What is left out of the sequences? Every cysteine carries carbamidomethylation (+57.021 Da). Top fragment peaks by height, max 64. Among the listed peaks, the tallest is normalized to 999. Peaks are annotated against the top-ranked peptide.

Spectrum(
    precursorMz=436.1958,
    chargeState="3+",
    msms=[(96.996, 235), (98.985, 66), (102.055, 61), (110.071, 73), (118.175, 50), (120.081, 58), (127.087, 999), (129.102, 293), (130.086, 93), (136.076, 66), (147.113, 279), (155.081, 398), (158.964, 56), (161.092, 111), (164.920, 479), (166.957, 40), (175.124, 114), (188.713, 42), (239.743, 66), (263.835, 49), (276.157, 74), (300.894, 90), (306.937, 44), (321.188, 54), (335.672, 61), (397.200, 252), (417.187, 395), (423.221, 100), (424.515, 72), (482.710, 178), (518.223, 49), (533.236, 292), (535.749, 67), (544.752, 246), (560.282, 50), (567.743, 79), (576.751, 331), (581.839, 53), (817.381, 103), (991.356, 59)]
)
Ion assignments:
147.113,y1 +K
276.157,y2 +E
423.221,y3 +F
560.282,y4 +H
817.381,y6 +EQ
482.710,y7++ +M[Oxidation]
533.236,y8++ +T
576.751,y9++ +S
417.187,y10+++ +P
155.081,b2 +GP
129.102,y1-H2O
130.086,y1-NH3
335.672,y5-H2O++
544.752,y9-CH4SO++
567.743,y9-H2O++
127.087,a2
102.055,immonium E
110.071,immonium H
120.081,immonium F
Interpretation: GPSTM[Oxidation]EQHFEK
Probability: 99%
PTMs: oxidation on M5
Molecular formula: C55H83N15O20S
Calculated mass: 1305.5660 Da
Intensity explained: 66%
Bond coverage: 9 of 10
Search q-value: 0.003
Precursor neutral mass: 1305.566 Da
Specificity: one end was not made by the enzyme
Residues whose order the peaks leave open: E6-Q7

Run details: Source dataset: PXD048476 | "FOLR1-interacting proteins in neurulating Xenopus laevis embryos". The sample originates from Xenopus laevis. The sample was digested using trypsin. MS instrument: Q Exactive.